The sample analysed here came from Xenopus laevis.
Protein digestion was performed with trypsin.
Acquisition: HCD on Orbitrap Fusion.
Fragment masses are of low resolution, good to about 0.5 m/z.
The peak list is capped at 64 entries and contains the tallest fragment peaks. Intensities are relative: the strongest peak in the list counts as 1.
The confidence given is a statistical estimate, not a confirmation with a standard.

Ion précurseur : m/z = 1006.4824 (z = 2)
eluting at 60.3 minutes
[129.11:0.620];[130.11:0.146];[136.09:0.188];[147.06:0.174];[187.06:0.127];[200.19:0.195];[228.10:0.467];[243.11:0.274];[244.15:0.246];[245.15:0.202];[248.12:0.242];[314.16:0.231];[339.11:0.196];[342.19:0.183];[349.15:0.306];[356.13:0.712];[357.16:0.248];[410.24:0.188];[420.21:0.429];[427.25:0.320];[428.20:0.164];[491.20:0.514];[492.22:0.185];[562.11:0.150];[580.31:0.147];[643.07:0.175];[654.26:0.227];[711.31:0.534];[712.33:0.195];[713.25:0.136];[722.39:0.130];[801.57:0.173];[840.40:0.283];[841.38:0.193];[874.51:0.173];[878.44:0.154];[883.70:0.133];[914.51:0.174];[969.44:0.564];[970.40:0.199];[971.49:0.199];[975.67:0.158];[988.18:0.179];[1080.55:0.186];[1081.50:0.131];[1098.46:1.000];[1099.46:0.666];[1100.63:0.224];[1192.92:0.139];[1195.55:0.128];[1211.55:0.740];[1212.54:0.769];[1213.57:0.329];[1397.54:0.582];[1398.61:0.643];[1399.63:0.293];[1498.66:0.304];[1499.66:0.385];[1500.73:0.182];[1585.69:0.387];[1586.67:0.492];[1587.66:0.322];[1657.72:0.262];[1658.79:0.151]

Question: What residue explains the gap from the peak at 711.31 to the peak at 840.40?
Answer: Observed difference: 129.09. Matching residue: glutamate (E). Residue mass: 129.04.

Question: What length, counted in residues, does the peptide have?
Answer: Length: 18 residues.

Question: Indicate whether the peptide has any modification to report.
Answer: None.

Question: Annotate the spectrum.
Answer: y1 +K = 147.06, y2 +T = 248.12, y3 +T = 349.15, y4 +A = 420.21, y5 +A = 491.20, y6 +Y = 654.26, y7 +G = 711.31, y8 +E = 840.40, y9 +E = 969.44, y10 +E = 1098.46, y11 +L = 1211.55, y12 +W = 1397.54, y13 +T = 1498.66, y14 +S = 1585.69, b2 +LN = 228.10, b3 +Q = 356.13, b4 +A = 427.25, b8 = 914.51, y1-H2O = 129.11, b3-NH3 = 339.11, b4-NH3 = 410.24, a2 = 200.19, immonium Y = 136.09, b3+i = 357.16, y5+i = 492.22, y7+i = 712.33, y8+i = 841.38, y9+i = 970.40, y10+i = 1099.46

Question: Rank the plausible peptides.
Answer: LNQASTWLEEEGYAATTK, very strong, 99%